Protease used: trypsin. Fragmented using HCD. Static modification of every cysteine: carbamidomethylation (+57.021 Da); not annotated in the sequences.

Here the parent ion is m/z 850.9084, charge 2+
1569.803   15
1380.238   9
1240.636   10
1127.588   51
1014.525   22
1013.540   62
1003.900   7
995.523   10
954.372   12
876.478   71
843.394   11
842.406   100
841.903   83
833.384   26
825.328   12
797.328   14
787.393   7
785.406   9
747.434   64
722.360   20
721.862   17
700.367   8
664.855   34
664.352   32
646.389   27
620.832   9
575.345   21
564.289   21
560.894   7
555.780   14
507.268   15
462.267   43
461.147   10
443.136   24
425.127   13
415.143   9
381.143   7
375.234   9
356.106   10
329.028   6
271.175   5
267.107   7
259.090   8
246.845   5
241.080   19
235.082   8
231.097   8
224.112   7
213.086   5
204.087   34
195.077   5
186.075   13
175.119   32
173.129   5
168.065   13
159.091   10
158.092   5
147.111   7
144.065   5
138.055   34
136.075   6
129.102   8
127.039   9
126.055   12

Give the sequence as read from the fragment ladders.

With m/z 850.9084 and charge 2+, the precursor has a neutral mass of 1699.802 Da.

y ions read from the C-terminal end; the starting point is water plus a proton (19.018):
y1 175.119: +156.101 = R
y3 375.234: +200.115 = possibly L/I + S, or T + V
y4 462.267: +87.033 = S
y5 575.345: +113.078 = L/I
y6 646.389: +71.044 = A
y7 747.434: +101.045 = T
y8 876.478: +129.044 = E
y9 1013.540: +137.062 = H
y10 1127.588: +114.048 = N
How far from the last y ion to MH+? 573.22 = an open gap

Stepping through the b ions from the N-terminus, beginning from a proton (1.007):
b2 259.090: +258.083 = possibly E + E
b4 461.147: +202.057 = possibly D + S
b? 825.328: +364.181 = an open gap
b? 954.372: +129.044 = E

b 461.147 plus y 1127.588 differs from the neutral mass plus two protons by 113.08 = L/I

Together the steps give [gap 258.083][gap 202.057]LNHETALS[gap 200.115]R, with each open stretch written as its mass. I and L are not distinguished.

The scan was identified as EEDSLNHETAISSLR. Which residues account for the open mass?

The gap of 258.083 is EE, calculated 258.085.
The gap of 202.057 is DS, calculated 202.059.
The gap of 200.115 is SL, calculated 200.116.
Peptide mass: 1699.801 Da (calculated).

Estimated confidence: 0.99
Peak annotations:
175.119 → y1
375.234 → y3
462.267 → y4
575.345 → y5
646.389 → y6
747.434 → y7
876.478 → y8
1013.540 → y9
507.268 → y9++
1127.588 → y10
564.289 → y10++
620.832 → y11++
664.352 → y12++
721.862 → y13++
259.090 → b2
461.147 → b4
825.328 → b7
954.372 → b8
158.092 → y1-NH3
271.175 → y2-NH3
995.523 → y9-H2O
555.780 → y10-NH3++
241.080 → b2-H2O
356.106 → b3-H2O
443.136 → b4-H2O
231.097 → a2
841.903 → precursor-H2O++
842.406 → precursor-NH3++
267.107 → int HE
664.855 → y12++ 13C
722.360 → y13++ 13C